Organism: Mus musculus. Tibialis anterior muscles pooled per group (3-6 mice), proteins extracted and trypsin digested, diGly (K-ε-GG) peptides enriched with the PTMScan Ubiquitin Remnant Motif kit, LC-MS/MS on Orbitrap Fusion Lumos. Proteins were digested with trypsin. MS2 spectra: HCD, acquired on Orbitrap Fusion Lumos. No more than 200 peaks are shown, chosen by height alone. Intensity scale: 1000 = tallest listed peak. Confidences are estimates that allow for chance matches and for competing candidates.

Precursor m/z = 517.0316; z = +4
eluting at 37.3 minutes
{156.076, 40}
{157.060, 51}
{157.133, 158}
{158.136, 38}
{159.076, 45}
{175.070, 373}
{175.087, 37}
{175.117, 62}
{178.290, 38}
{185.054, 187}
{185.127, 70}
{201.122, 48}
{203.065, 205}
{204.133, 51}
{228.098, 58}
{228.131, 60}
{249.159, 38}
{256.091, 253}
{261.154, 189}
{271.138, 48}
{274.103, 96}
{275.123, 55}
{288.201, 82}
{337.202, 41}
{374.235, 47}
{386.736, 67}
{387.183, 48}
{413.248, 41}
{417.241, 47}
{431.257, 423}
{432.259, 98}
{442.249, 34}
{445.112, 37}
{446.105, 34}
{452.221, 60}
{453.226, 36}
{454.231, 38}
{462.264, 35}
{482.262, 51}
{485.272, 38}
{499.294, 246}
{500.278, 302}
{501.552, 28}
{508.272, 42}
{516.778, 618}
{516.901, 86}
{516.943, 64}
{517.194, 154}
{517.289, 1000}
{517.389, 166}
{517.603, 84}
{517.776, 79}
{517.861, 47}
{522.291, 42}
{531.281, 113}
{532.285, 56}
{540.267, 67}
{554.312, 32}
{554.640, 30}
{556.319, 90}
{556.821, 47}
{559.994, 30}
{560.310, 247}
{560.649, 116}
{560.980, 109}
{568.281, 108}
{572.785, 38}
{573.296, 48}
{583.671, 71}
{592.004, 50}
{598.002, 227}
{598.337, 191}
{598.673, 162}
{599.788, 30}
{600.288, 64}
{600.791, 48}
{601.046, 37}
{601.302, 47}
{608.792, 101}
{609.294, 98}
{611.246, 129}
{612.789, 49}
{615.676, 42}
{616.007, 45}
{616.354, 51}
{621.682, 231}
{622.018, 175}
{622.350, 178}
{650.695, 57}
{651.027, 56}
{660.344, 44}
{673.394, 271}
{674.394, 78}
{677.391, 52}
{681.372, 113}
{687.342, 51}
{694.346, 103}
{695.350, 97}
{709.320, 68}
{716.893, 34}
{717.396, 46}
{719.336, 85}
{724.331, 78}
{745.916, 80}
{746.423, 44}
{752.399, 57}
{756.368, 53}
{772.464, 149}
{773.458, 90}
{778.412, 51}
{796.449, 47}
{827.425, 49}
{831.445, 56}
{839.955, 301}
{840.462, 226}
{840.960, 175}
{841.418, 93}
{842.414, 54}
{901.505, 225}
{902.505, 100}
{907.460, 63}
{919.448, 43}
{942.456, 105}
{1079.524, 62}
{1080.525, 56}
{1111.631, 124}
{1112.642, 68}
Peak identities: 204.133 (y2), 261.154 (y3), 374.235 (y4), 431.257 (y5), 673.394 (y6), 337.202 (y6(2+)), 772.464 (y7), 386.736 (y7(2+)), 901.505 (y8), 1111.631 (y10), 556.319 (y10(2+)), 677.391 (y11(2+)), 745.916 (y12(2+)), 796.449 (y13(2+)), 839.955 (y14(2+)), 560.310 (y14(3+)), 598.002 (y15(3+)), 621.682 (y16(3+)), 650.695 (y17(3+)), 203.065 (b2), 274.103 (b3), 387.183 (b4), 442.249 (y8-H2O(2+)), 499.294 (y9-NH3(2+)), 831.445 (y14-NH3(2+)), 185.054 (b2-H2O), 256.091 (b3-H2O), 175.070 (a2), 157.133 (int. AL-CO), 159.076 (int. SA), 185.127 (int. AL), 201.122 (int. LS), 228.131 (int. GLG), 413.248 (int. K[GG]GL), 568.281 (int. STHK[GG]), 158.136 (int. AL-CO iso1), 432.259 (y5 iso1), 556.821 (y10(2+) iso1), 560.649 (y14(3+) iso1), 560.980 (y14(3+) iso2), 598.337 (y15(3+) iso1), 598.673 (y15(3+) iso2), 622.018 (y16(3+) iso1), 622.350 (y16(3+) iso2), 651.027 (y17(3+) iso1), 674.394 (y6 iso1), 746.423 (y12(2+) iso1), 840.462 (y14(2+) iso1), 840.960 (y14(2+) iso2), 902.505 (y8 iso1), 1112.642 (y10 iso1)
Match: DSALSTHK[GG]PIEVK[GG]GLGGK
P(correct): 0.90
PTMs: a diglycine remnant of ubiquitin on K8 and a diglycine remnant of ubiquitin on K13
Share of listed intensity explained: 52%
Cleavages seen: 15 of 17
Observed mass: 2064.097 Da
Residues whose order the peaks leave open: P9-I10, G17-K18